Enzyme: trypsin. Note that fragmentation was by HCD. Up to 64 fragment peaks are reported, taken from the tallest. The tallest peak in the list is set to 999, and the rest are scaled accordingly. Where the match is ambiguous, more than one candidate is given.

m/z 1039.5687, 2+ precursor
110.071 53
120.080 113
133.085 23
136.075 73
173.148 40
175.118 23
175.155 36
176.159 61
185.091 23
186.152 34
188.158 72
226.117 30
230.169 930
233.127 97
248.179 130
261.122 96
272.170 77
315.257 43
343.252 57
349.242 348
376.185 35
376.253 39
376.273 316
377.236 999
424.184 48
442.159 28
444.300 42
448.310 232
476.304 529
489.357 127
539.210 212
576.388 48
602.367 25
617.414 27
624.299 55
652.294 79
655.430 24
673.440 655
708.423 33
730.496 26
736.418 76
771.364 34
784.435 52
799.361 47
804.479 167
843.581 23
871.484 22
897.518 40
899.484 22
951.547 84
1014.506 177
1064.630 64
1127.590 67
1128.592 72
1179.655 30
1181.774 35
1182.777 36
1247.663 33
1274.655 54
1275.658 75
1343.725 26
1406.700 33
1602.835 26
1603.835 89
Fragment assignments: 120.08: immonium F, 136.08: immonium Y, 185.09: int(PS), 230.17: intact tag, 233.13: int(PY-CO), 261.12: int(PY), 349.24: a1, 376.19: int(DLF), 376.27: y1, 377.24: b1, 424.18: int(PYY), 442.16: int(YYD), 448.31: a2, 476.30: b2, 489.36: y2, 539.21: int(PYYD), 576.39: y3, 652.29: int(PYYDL), 655.43: y4-H2O, 673.44: y4, 708.42: a4, 736.42: b4, 799.36: int(PYYDLF), 804.48: y5, 871.48: a5, 899.48: b5, 951.55: y6, 1014.51: b6, 1064.63: y7, 1127.59: b7, 1128.59: b7 13C, 1179.66: y8, 1274.66: b8, 1275.66: b8 13C, 1602.84: y11
Rank 1: (tmt)-FVPYYDLFMPSLK(tmt) (prob. 99%)
Formula: C97[13C]8H154N16[15N]2O23S | Theoretical neutral mass: 2077.1364 Da | Precursor error: -6.5 ppm | Bonds covered: 11 of 12 | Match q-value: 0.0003 | Measured neutral mass: 2077.123 Da
Further peaks fit a co-eluting peptide: (tmt)-ITPENLPQILLQLK(tmt) (2+, m/z 1039.65): 444.30: b2, 617.41: y3, 730.50: y4, 784.44: b5, 843.58: y5, 897.52: b6, 1181.77: y8